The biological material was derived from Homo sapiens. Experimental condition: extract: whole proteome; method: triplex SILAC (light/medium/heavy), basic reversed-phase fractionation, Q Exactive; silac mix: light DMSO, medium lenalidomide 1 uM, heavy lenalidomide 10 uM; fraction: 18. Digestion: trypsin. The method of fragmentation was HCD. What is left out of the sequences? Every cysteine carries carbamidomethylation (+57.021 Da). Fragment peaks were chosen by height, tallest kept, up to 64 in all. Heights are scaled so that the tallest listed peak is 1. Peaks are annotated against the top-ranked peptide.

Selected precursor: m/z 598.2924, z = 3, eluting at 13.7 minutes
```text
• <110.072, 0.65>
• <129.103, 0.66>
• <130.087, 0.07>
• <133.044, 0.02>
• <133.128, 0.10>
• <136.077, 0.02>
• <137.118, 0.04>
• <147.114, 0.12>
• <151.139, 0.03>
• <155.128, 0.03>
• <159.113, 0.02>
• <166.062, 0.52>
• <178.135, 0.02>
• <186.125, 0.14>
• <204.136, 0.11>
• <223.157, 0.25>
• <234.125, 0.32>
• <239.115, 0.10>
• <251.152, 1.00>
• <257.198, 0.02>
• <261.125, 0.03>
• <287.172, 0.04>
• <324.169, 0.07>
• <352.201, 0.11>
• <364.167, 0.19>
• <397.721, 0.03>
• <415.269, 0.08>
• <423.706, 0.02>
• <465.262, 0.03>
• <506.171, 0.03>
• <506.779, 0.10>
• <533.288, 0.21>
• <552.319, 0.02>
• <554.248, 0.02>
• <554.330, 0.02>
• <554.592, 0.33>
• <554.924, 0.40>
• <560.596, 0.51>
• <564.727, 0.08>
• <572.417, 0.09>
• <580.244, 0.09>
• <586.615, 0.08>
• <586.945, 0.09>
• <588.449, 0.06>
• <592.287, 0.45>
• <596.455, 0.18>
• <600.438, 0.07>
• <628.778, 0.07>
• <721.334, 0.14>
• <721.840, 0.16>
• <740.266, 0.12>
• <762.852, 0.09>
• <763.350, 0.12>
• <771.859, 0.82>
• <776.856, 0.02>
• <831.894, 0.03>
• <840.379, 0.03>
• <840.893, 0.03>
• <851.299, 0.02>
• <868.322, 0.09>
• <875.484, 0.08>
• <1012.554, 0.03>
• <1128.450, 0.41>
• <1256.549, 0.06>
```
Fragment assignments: {"immonium H": 110.07, "y(1)-H2O": 129.10, "y(1)-NH3": 130.09, "immonium C(cam)": 133.04, "immonium Y": 136.08, "y(1)": 147.11, "y(2)-H2O": 186.13, "y(2)": 204.14, "a(2)": 223.16, "internal-HT": 239.12, "b(2)": 251.15, "internal-KK": 257.20, "internal-PY": 261.13, "internal-TGK": 287.17, "b(3)": 352.20, "y(3)": 364.17, "internal-TGKK": 415.27, "y(14)^3": 560.60, "y(9)^2": 564.73, "y(5)": 580.24, "prec-H2O^3": 592.29, "y(10)^2": 628.78, "y(12)^2": 721.33, "y(12)^2 iso1": 721.84, "y(6)": 740.27, "y(13)-H2O^2": 762.85, "y(13)-NH3^2": 763.35, "y(13)^2": 771.86, "y(14)^2": 840.38, "y(7)-NH3": 851.30, "y(7)": 868.32, "y(9)": 1128.45, "y(10)": 1256.55}
Likeliest peptide: IHTGKKPYQCSECGK
Probability correct: 99%
Alternatives: n/a
Modified residues: only the fixed ones; Formula: C75H121N23O24S2; Intensity explained: 69%; Bonds covered: 11 of 14; From protein: Zinc finger protein OZF (ZNF146, Q15072); Measured neutral mass: 1791.855 Da; Order taken from the database: G4-K5, P7-Y8, S11-E12